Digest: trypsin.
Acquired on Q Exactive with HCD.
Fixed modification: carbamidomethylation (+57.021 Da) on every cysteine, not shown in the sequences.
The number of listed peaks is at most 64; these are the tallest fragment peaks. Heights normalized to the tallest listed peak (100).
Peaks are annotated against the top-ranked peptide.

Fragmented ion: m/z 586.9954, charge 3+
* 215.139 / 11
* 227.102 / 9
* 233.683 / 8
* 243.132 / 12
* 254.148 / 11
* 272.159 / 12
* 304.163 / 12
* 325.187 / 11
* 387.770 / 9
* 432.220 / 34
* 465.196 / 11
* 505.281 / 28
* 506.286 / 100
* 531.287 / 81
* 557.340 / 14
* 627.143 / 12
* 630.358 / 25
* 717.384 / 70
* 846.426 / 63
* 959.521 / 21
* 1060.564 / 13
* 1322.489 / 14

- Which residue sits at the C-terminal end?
  Arginine [R].

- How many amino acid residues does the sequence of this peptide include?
  The peptide has 17 residues.

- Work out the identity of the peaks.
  [(215.139, "internal TL"), (243.132, "internal LE"), (254.148, "internal LAS-H2O"), (272.159, "internal LAS"), (304.163, "y2"), (325.187, "b4-H2O"), (432.220, "y3"), (531.287, "y4"), (630.358, "y5"), (717.384, "y6"), (846.426, "y7"), (959.521, "y8"), (1060.564, "y9")]

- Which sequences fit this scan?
  ALASLATATLESVVQER (99%)

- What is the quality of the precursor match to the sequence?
  Compared with the calculated m/z (586.9914), the error amounts to +6.8 ppm.

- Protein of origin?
  DNA-directed RNA polymerase III subunit RPC3 (POLR3C, Q9BUI4), residues 341 to 357.

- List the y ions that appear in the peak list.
  y2, y3, y4, y5, y6, y7, y8 and y9.